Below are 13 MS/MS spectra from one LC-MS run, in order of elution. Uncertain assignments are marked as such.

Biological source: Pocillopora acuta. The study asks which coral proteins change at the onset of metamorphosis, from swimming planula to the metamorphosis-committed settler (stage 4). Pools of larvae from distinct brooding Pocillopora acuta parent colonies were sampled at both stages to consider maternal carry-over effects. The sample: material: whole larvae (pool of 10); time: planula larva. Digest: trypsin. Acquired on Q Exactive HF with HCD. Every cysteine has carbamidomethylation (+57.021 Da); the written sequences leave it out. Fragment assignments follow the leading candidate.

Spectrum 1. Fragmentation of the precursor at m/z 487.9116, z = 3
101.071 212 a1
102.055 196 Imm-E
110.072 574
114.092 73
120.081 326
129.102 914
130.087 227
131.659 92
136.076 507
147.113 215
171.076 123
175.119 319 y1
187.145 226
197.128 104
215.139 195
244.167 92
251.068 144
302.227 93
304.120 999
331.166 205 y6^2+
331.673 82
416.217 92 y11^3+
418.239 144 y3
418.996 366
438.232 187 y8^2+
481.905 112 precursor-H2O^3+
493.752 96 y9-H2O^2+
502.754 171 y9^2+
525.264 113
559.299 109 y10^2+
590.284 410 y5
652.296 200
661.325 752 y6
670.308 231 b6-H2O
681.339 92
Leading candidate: QSELETIAGDKDR (0.98)
Precursor error: +1.6 ppm

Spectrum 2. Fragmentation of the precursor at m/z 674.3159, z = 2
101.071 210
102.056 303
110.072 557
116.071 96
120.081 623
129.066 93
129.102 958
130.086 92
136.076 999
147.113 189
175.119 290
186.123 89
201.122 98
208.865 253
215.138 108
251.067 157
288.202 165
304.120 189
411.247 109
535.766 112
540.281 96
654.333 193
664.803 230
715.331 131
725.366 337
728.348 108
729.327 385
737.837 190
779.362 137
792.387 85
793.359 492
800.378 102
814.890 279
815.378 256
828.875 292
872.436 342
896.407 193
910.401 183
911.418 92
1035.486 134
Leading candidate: none found

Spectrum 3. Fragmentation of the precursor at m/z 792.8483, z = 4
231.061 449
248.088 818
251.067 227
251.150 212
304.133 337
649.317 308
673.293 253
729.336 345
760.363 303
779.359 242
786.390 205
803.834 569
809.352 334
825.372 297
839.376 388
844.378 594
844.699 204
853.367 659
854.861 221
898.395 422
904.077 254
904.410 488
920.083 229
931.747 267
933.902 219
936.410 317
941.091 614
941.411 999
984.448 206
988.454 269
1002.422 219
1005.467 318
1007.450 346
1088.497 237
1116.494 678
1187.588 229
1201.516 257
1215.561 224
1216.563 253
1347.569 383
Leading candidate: no reliable match

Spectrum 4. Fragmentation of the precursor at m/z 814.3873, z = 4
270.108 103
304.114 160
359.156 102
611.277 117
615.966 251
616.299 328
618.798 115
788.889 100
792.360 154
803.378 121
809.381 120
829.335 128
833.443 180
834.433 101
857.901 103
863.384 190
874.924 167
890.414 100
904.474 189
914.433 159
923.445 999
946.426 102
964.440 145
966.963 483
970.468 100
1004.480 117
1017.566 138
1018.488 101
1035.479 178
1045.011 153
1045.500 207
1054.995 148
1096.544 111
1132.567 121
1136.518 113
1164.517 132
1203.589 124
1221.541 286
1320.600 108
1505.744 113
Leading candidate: unknown

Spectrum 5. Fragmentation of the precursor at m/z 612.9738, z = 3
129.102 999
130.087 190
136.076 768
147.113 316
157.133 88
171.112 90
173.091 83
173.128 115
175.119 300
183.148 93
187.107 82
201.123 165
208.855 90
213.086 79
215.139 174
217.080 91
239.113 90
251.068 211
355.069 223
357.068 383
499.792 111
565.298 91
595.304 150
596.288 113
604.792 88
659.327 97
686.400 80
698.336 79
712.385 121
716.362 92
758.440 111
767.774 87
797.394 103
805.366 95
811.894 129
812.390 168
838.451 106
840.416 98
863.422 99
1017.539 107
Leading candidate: unassigned

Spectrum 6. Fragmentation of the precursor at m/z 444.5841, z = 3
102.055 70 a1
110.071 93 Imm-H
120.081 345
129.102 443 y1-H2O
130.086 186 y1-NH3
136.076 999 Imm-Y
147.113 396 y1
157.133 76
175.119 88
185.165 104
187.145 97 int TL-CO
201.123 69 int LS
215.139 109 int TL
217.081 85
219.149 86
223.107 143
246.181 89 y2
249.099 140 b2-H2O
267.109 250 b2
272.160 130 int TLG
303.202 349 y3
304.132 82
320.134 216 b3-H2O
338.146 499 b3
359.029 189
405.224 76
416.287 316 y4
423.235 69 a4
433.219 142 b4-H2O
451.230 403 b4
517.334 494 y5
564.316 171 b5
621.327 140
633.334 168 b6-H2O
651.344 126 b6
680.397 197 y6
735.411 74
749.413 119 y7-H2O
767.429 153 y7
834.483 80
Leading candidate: EHALLSYTLGVK selected as M+1 (0.90)

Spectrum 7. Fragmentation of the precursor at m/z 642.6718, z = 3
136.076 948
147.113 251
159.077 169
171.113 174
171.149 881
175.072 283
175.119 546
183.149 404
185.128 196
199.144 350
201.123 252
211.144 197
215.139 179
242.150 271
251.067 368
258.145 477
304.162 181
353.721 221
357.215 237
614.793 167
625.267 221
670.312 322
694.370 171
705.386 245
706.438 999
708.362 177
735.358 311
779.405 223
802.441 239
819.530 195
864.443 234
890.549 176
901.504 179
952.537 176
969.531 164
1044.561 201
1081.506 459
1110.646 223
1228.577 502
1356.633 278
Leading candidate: no confident match

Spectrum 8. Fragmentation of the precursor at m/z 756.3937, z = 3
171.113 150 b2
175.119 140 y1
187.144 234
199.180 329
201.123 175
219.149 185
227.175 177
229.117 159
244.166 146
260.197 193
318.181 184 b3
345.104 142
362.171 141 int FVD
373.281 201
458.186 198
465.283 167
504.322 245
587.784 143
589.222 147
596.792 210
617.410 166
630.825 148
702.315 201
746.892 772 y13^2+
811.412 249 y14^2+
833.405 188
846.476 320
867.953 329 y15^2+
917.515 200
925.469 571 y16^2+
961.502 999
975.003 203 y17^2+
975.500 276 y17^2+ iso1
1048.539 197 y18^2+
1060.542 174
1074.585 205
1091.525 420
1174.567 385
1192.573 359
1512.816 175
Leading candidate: AVFVDLEPTVVDEVRTGTYR selected as M+1 (0.90)

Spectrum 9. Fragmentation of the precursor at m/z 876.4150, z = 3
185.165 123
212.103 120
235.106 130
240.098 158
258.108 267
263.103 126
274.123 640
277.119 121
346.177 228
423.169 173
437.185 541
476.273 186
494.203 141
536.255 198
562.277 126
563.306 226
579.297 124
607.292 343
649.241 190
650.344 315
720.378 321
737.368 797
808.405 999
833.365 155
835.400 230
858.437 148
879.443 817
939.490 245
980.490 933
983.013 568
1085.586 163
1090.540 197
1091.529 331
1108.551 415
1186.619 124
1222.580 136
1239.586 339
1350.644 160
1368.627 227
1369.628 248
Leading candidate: no reliable match

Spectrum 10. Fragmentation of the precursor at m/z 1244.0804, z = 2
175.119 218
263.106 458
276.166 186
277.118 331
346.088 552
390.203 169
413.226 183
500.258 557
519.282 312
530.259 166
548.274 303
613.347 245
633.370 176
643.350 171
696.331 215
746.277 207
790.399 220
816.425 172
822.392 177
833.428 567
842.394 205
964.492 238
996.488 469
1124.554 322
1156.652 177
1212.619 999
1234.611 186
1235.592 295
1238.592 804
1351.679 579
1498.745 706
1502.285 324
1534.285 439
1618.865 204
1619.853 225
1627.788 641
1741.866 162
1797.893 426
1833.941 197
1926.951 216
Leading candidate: unassigned

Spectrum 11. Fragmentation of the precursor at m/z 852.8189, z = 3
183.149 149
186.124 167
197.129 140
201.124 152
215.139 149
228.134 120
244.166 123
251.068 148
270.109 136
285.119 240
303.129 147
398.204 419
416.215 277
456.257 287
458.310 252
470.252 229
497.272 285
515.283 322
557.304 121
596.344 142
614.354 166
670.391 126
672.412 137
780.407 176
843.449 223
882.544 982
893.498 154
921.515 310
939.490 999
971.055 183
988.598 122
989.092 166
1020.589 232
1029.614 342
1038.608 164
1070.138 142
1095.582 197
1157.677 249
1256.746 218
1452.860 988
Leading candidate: no reliable match

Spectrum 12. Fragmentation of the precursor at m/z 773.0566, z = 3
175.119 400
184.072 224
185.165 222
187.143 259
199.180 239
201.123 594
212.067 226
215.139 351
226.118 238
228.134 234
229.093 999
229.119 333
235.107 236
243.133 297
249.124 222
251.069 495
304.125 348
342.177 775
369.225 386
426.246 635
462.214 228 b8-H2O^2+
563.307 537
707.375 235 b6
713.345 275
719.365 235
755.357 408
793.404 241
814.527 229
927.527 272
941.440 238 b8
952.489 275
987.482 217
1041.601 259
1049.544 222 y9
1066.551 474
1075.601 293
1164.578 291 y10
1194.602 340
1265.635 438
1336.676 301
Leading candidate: HILEDVSM(ox)VLDEEAEVFVVK (0.50)

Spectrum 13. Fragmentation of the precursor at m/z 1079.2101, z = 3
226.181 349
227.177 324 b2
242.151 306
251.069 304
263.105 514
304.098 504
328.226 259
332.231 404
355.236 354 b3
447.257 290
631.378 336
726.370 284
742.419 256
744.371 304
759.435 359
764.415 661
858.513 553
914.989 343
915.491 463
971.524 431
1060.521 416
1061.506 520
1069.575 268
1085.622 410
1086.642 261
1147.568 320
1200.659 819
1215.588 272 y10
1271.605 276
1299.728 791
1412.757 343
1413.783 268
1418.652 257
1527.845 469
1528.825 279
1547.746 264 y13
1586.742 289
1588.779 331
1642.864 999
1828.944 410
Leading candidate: LLQLPLEFTEEDFLANFLQEETFPHSK (0.60)